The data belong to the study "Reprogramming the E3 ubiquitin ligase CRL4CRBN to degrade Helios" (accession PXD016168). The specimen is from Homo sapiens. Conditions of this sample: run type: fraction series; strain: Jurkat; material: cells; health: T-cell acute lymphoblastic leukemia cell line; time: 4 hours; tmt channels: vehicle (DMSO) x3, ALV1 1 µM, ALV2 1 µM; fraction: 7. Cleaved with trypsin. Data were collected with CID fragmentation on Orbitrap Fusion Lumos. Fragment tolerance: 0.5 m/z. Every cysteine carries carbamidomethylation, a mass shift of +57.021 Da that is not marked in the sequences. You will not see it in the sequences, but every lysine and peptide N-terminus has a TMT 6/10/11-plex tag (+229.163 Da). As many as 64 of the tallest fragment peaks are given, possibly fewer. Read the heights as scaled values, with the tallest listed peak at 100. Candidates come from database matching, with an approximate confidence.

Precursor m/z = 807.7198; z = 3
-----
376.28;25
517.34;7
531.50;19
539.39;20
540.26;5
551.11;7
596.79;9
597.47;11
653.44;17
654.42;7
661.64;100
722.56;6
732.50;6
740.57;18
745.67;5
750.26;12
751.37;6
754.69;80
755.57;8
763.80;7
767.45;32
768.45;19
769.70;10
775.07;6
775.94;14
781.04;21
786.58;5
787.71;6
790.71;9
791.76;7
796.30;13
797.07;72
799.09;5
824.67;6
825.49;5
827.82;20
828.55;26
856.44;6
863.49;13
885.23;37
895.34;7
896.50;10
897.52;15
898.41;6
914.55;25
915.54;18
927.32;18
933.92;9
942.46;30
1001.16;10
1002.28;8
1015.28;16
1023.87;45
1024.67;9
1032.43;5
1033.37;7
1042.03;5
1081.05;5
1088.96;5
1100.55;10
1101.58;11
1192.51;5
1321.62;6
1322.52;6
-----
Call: FHM(ox)AAEEMEWFNNYK
Confidence in the match: weak
Alternatives: FHMAAEEM(ox)EWFNNYK (very weak)
Same sequence; the site is what is uncertain.
Protein's organism: Homo sapiens
Annotation (first sequence): 376.28 = y1, 531.50 = b7++, 539.39 = y2, 540.26 = y2 isotope, 596.79 = b8++, 653.44 = y3, 654.42 = y3 isotope, 661.64 = b9++, 732.50 = b4, 754.69 = b10++, 767.45 = y4, 768.45 = y4 isotope, 827.82 = b11++, 885.23 = b12++, 896.50 = y5-H2O, 897.52 = y5-NH3, 898.41 = y5-NH3 isotope, 914.55 = y5, 915.54 = y5 isotope, 1023.87 = b14++, 1100.55 = y6, 1192.51 = b8, 1321.62 = b9, 1322.52 = b9 isotope